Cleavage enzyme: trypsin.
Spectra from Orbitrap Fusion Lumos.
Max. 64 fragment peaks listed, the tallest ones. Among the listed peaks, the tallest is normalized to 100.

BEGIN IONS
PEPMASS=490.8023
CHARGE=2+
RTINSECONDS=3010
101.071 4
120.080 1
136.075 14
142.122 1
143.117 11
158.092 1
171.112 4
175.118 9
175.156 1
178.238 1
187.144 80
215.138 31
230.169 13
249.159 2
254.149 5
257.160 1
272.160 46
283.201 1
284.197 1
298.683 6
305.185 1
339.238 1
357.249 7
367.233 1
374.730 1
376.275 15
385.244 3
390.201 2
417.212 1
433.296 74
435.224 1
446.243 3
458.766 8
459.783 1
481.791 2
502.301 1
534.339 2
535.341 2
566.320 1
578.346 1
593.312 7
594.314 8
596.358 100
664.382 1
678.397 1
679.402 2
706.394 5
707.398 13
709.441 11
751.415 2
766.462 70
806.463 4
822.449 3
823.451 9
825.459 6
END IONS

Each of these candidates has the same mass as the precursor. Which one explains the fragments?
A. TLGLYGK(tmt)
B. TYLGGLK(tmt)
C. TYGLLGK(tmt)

A = TLGLYGK(tmt).

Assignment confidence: 0.95
Identified fragments: y3 at 596.358, a2 at 187.144, y2 at 433.296, y5 at 766.462, b3 at 272.160, b2 at 215.138, y1 at 376.275, imm Y at 136.075, whole tag at 230.169, int LG-CO at 143.117, y4 at 709.441, a4 at 357.249, b3-H2O at 254.149, int LG at 171.112, b4 at 385.244, p-H2O 2+ at 481.791, b4-H2O at 367.233, y3-H2O at 578.346, int LGL at 284.197